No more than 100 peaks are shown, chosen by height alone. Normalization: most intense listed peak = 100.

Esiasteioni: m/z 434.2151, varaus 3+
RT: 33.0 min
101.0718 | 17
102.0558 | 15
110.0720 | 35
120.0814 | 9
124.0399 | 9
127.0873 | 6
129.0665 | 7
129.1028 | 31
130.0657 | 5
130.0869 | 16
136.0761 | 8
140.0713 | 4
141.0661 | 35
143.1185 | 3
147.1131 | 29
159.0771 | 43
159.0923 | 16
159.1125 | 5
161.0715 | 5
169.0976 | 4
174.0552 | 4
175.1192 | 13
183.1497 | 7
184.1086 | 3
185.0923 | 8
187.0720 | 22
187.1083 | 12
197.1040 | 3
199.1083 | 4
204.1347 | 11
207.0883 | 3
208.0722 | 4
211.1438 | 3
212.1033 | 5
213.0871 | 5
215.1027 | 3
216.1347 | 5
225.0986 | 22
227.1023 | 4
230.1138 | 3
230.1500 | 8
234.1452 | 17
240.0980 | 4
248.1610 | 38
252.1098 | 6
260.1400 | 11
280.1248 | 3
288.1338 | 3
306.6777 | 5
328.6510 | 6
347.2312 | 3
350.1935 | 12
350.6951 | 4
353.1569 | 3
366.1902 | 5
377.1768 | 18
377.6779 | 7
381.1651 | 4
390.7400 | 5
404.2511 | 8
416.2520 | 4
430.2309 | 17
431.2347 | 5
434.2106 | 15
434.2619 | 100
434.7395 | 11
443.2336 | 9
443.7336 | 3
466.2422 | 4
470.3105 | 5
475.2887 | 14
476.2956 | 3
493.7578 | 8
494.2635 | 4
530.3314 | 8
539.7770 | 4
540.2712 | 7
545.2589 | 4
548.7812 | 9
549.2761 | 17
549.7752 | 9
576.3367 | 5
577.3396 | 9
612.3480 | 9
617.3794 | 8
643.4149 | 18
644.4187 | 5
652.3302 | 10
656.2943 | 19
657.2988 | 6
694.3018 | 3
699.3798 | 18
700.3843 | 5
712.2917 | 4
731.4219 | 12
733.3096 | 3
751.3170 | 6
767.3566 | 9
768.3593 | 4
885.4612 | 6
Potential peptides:
- GEQTWSHAGISK (99%)
PTMs: none | Elemental formula: C56H85N17O19 | Calculated mass: 1299.6208 Da | Precursor error: +2.1 ppm | Intensity explained: 38% | Cleavages seen: 10 of 11 | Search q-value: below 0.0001 | Protein match: Titin (TTN, Q8WZ42) | Protein positions: 28432-28443 | Organism: Homo sapiens
Ion assignments:
Imm-Q	101.0718
Imm-E	102.0558
Imm-H	110.0720
y1-H2O	129.1028
y1-NH3	130.0869
y1	147.1131
a2	159.0771
Imm-W	159.0923
b2	187.0720
y2-H2O	216.1347
y2	234.1452
y6^2	306.6777
y3	347.2312
y7^2	350.1935
y7^2 13C	350.6951
internal-SHAG	353.1569
y4	404.2511
y8^2	443.2336
y8^2 13C	443.7336
y5	475.2887
y5 13C	476.2956
y9^2	493.7578
y9^2 13C	494.2635
y10-H2O^2	548.7812
y10-NH3^2	549.2761
y10-NH3^2 13C	549.7752
y6	612.3480
y7	699.3798
y7 13C	700.3843
y8	885.4612

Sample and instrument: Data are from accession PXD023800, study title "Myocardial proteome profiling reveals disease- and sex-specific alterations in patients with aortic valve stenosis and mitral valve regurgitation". The sample was sourced from Homo sapiens. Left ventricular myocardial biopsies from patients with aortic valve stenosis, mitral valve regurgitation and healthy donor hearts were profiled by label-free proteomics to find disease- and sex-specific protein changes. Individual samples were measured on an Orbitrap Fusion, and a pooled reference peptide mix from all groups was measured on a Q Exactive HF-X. Experimental condition: run type: pooled QC; method: Q Exactive HF-X, label-free data-dependent acquisition, unfractionated. Enzyme: trypsin. Fragmentation = HCD.